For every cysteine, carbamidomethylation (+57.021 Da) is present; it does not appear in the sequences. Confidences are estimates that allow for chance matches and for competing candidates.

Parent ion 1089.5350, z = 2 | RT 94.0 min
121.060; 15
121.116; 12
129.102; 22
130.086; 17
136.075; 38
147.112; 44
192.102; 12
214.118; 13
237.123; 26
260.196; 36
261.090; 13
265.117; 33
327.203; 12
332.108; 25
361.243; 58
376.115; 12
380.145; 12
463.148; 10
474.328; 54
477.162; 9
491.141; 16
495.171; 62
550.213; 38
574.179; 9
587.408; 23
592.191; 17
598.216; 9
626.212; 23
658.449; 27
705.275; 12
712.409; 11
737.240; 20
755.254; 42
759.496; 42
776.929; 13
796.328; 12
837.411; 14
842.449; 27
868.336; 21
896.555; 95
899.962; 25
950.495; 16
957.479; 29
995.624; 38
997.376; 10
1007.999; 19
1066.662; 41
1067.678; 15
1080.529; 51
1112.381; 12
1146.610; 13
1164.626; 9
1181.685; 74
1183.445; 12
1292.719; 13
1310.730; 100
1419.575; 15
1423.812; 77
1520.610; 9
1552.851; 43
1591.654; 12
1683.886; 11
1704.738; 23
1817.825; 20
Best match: YTDDMELEDAVHTAILTLK (confidence 0.99)
Modifications: none
Molecular formula: C95H152N22O34S
Error: -0.3 ppm
Explained intensity: 87%
Backbone bonds with an ion: 18 of 18
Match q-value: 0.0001
Precursor neutral mass: 2177.055 Da
Residues the ladder does not order: none
What each peak is: 147.112 y1+, 260.196 y2+, 361.243 y3+, 474.328 y4+, 587.408 y5+, 658.449 y6+, 759.496 y7+, 896.555 y8+, 995.624 y9+, 1066.662 y10+, 1181.685 y11+, 1310.730 y12+, 1423.812 y13+, 712.409 y13++, 1552.851 y14+, 776.929 y14++, 1683.886 y15+, 842.449 y15++, 899.962 y16++, 957.479 y17++, 1007.999 y18++, 265.117 b2+, 380.145 b3+, 495.171 b4+, 626.212 b5+, 755.254 b6+, 868.336 b7+, 997.376 b8+, 1183.445 b10+, 1419.575 b12+, 1520.610 b13+, 1591.654 b14+, 796.328 b14++, 1704.738 b15+, 1817.825 b16+, 129.102 y1-H2O+, 130.086 y1-NH3+, 1292.719 y12-H2O+, 477.162 b4-H2O+, 737.240 b6-H2O+, 237.123 a2+, 598.216 a5+, 1080.529 precursor-H2O++, 261.090 int. ME, 332.108 int. TDD, 376.115 int. DME, 463.148 int. TDDM, 491.141 int. DDME, 136.075 imm. Y

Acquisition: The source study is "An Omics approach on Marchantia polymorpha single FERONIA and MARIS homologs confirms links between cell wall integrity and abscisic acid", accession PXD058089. This one is from Marchantia polymorpha. Conditions of this sample: run type: fraction series; material: thallus with rhizoids; pooled conditions: Tak-1, Tak-2, Mpfer-1, Mpmri-1; extract: strong cation exchange fractionation; fraction: SCX fraction 7. Proteins were digested with trypsin. Instrument = Q Exactive Plus; fragmentation = HCD.